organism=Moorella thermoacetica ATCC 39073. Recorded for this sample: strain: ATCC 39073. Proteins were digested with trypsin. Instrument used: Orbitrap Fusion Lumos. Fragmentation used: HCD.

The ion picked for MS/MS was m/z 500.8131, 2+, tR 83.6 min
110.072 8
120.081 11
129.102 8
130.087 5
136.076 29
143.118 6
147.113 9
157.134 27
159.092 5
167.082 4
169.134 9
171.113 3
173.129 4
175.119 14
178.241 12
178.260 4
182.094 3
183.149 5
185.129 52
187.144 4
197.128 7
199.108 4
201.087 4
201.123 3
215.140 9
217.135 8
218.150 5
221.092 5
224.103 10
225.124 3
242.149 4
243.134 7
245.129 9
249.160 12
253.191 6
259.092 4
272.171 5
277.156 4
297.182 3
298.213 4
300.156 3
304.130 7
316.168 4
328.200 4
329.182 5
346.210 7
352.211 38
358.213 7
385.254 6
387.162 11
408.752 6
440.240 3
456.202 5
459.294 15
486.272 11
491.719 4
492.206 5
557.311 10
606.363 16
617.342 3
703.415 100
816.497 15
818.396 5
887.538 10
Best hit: LALPFLQAK 99%
Formula: C49H81N11O11
Precursor mass error: -0.1 ppm
Explained intensity: 61%
Bond coverage: 8 of 8
Peak assignments: 147.113 [y(1)]; 218.150 [y(2)]; 346.210 [y(3)]; 459.294 [y(4)]; 606.363 [y(5)]; 703.415 [y(6)]; 352.211 [y(6)^2]; 816.497 [y(7)]; 408.752 [y(7)^2]; 887.538 [y(8)]; 185.129 [b(2)]; 298.213 [b(3)]; 129.102 [y(1)-18]; 130.087 [y(1)-17]; 201.123 [y(2)-17]; 328.200 [y(3)-18]; 329.182 [y(3)-17]; 157.134 [a(2)]; 217.135 [internal PF-28]; 242.149 [internal LQ]; 245.129 [internal PF]; 358.213 [internal LPF]; 486.272 [internal PFLQ]; 557.311 [internal PFLQA]; 120.081 [immonium F]